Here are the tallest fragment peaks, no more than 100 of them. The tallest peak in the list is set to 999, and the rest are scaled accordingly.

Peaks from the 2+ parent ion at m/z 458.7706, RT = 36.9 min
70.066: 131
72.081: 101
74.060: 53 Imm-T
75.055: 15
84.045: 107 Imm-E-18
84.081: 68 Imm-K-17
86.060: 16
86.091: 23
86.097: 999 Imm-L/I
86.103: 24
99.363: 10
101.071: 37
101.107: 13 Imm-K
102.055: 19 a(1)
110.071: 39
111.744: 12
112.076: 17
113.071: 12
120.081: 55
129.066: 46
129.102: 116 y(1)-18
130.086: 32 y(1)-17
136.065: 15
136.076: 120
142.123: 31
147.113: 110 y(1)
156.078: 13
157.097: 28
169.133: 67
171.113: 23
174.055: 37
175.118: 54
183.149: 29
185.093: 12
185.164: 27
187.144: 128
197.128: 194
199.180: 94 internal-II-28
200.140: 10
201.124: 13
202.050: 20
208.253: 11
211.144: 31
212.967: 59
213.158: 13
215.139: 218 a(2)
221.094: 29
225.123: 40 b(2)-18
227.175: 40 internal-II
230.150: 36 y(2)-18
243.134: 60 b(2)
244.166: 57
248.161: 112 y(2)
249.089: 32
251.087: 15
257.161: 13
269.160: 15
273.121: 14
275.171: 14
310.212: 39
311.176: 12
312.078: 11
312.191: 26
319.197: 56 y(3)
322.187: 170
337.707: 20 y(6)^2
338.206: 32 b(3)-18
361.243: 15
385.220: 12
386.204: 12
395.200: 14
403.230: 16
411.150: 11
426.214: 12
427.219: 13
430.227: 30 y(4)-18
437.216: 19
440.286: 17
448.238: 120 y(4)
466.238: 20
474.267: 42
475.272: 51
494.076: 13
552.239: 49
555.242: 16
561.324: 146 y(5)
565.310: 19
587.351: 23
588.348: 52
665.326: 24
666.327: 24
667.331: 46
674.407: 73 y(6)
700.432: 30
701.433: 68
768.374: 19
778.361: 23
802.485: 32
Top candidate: EIIIEATK [99%]
PTMs: none
Elemental formula: C41H73N9O14
Calculated mass: 915.5277 Da
Mass error: -1.1 ppm
Explained intensity: 50%
Cleavages seen: 6 of 7
From protein: Exocyst complex component 8 (EXOC8, A4IF89)
Location: 560-567
Species: Bos taurus
Observed mass: 915.527 Da
Probable co-eluting peptide: LTLLAQQK/2 at m/z 457.79, with y(2) 275.171, y(3) 403.230, y(4) 474.267, y(5) 587.351, y(6) 700.432

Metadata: organism=Bos taurus. The digesting enzyme was trypsin. The instrument was Q Exactive HF.